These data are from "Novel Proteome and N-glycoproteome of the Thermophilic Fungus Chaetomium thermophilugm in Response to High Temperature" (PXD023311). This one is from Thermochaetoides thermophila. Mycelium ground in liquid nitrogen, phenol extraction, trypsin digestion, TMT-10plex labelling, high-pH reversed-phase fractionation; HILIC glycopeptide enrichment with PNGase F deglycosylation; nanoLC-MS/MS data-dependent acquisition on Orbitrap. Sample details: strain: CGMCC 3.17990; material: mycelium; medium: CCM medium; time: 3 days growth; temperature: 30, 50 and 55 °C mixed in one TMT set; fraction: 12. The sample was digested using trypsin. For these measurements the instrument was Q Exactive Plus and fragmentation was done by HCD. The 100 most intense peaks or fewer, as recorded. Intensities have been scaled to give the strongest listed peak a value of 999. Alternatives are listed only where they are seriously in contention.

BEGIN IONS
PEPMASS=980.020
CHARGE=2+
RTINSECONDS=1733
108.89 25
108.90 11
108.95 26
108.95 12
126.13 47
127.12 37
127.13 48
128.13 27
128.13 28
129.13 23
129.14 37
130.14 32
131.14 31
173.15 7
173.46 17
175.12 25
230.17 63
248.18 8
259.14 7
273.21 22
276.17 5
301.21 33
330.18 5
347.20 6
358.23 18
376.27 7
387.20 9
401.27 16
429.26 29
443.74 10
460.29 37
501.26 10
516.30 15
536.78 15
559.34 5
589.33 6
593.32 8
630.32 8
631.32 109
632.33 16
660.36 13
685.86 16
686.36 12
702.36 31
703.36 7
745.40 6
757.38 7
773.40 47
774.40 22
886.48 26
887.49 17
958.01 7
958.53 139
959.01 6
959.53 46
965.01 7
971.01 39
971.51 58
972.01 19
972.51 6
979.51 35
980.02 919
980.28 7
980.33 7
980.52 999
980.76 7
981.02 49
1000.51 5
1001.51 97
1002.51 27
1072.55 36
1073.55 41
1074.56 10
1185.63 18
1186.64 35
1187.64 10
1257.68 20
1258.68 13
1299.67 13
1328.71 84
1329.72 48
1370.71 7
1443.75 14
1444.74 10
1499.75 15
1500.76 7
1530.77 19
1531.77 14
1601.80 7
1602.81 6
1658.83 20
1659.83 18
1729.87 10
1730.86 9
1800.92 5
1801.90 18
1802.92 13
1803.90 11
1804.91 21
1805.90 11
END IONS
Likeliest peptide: (tmt)-AGASDAALDALNAELATR, probability 99%
Monoisotopic mass: 1958.0272 Da | Cleavages seen: 17 of 17 | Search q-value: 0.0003 | Precursor neutral mass: 1958.025 Da | Order not fixed by the main ion series: none
Matched peaks: 175.12 is y1, 276.17 is y2, 347.20 is y3, 460.29 is y4, 589.33 is y5, 660.36 is y6, 958.53 is y9, 1073.55 is y10, 1186.64 is y11, 1257.68 is y12, 1328.71 is y13, 1443.75 is y14, 1530.77 is y15, 1601.80 is y16, 1658.83 is y17, 301.21 is b1, 358.23 is b2, 429.26 is b3, 516.30 is b4, 631.32 is b5, 702.36 is b6, 773.40 is b7, 886.48 is b8, 1001.51 is b9, 1072.55 is b10, 1185.63 is b11, 1299.67 is b12, 1370.71 is b13, 1499.75 is b14, 259.14 is y2-NH3, 330.18 is y3-NH3, 757.38 is y7-NH3, 273.21 is a1, 401.27 is a3, 745.40 is a7, 971.01 is p-H2O++, 971.51 is p-NH3++, 980.02 is p++, 230.17 is cleaved tag, 126.13 is reporter, 127.12 is reporter, 127.13 is reporter, 128.13 is reporter, 128.13 is reporter, 129.13 is reporter, 129.14 is reporter, 130.14 is reporter, 131.14 is reporter, 632.33 is b5 M+1, 703.36 is b6 M+1, 774.40 is b7 M+1, 887.49 is b8 M+1, 959.53 is y9 M+1, 972.01 is p-NH3++ M+1, 972.51 is p-NH3++ M+2, 980.52 is p++ M+1, 981.02 is p++ M+2, 1002.51 is b9 M+1, 1074.56 is y10 M+1, 1187.64 is y11 M+1, 1258.68 is y12 M+1, 1329.72 is y13 M+1, 1444.74 is y14 M+1, 1500.76 is b14 M+1, 1531.77 is y15 M+1, 1602.81 is y16 M+1, 1659.83 is y17 M+1